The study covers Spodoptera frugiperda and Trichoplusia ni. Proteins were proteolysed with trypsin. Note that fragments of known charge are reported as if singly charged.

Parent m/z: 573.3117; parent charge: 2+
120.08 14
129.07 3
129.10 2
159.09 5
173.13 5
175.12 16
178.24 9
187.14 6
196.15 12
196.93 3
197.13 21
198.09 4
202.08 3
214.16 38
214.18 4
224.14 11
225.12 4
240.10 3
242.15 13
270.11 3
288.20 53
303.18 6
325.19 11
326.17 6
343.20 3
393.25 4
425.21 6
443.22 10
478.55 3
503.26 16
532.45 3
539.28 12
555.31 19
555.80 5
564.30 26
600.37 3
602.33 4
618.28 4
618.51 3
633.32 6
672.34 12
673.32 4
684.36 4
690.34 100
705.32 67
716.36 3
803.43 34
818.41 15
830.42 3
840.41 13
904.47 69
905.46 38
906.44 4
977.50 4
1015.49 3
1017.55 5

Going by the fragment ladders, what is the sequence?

The neutral mass calculated from the precursor m/z 573.3117 and charge 2+ is 1144.609 Da.

y series, read from the C-terminus, beginning at water plus a proton (19.018):
y1 175.12: +156.10 = R
y2 288.20: +113.08 = L/I
y? 633.32: +345.12 = an unassigned stretch
y? 690.34: +57.02 = G
y? 803.43: +113.09 = L/I
y? 904.47: +101.04 = T
y? 1017.55: +113.08 = L/I
Between the last y ion and the whole peptide (MH+): 128.07 = Q

b series | from N-terminus | start H+ (1.007):
b2 242.15: +241.14 = a mass that would fit L/I + Q
b3 343.20: +101.05 = T

What the steps support is QLTLG[345.12 Da]LR; they leave the rest open. Read L as L or I.

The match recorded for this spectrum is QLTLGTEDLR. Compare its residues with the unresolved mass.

TED weighs 345.117, for the gap of 345.12.
Its calculated mass is 1144.609 Da, and the precursor gives 1144.609.

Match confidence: 99%
Peak annotations: 175.12 y1, 214.16 a2, 224.14 b2-H2O, 225.12 b2-NH3, 242.15 b2, 288.20 y2, 325.19 b3-H2O, 326.17 b3-NH3, 343.20 b3, 564.30 precursor-H2O^2, 633.32 y5, 672.34 y6-H2O, 673.32 y6-NH3, 690.34 y6, 803.43 y7, 840.41 b8-H2O, 904.47 y8, 1017.55 y9